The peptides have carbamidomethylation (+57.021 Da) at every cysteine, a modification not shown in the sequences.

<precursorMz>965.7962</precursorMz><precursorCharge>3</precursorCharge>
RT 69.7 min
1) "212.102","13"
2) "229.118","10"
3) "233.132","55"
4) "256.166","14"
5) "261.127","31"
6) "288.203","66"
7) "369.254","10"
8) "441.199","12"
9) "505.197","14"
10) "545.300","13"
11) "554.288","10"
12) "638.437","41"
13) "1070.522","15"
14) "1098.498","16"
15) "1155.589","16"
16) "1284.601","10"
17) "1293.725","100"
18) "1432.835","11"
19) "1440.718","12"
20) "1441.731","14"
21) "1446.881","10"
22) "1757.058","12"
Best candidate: M[Oxidation]LEDLGISVEFSHHEGGPGQNEIDLR
Confidence: toss-up, 60%
Precursor neutral mass: 2894.367 Da
Fragment assignments: 288.20 -> y2, 233.13 -> a2, 261.13 -> b2, 1155.59 -> y11, 505.20 -> b4, 212.10 -> int. GGP, 441.20 -> b4-CH4SO

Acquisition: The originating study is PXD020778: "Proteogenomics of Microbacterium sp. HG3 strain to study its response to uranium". Sample organism: Microbacterium sp. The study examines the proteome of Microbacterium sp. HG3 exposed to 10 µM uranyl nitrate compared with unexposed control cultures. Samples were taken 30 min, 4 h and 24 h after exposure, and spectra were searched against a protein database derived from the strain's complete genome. Sample details: strain: HG3. Digestion enzyme: trypsin. Spectra from Q Exactive HF.